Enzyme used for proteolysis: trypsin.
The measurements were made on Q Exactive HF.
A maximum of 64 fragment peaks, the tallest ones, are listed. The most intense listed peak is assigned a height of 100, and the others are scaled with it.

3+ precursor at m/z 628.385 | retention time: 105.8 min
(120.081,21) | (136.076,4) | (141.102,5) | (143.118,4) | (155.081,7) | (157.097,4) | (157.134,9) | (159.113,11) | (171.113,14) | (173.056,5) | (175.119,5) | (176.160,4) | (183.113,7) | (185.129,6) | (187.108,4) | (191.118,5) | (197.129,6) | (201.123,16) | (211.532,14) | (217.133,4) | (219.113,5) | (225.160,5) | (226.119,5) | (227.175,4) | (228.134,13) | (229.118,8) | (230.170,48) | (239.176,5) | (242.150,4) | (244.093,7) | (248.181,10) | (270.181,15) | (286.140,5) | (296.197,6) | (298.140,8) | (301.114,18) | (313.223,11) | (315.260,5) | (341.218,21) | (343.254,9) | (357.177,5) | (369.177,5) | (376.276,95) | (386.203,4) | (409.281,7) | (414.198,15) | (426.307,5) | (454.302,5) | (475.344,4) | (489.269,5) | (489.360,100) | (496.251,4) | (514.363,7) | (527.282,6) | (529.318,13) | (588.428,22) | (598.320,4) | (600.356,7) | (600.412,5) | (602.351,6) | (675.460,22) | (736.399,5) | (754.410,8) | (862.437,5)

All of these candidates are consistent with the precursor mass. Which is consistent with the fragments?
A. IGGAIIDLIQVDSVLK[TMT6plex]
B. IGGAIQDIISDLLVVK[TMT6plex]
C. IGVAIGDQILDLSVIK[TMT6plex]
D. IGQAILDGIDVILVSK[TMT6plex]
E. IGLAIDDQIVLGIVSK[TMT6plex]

IGVAIGDQILDLSVIK[TMT6plex], option C. Matches among the b and y ions: 6 for A, 4 for B, 9 for C, 3 for D and 3 for E.

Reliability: 0.99
Ions assigned:
y(1) 376.276
y(2) 489.360
y(3) 588.428
y(4) 675.460
b(2) 171.113
b(3) 270.181
b(4) 341.218
b(5) 454.302
b(8) 754.410
b(8)-H2O 736.399
a(2) 143.118
a(4) 313.223
a(5) 426.307
int(GV) 157.097
int(AI-CO) 157.134
int(SV-CO) 159.113
int(GD) 173.056
int(LS-H2O) 183.113
int(AI) 185.129
int(SV) 187.108
int(LS) 201.123
int(IL) 227.175
int(GVA) 228.134
int(LD) 229.118
int(QI) 242.150
int(DQ) 244.093
int(IGD) 286.140
int(GDQ) 301.114
int(DQI) 357.177
int(IGDQ) 414.198
tag ion 230.170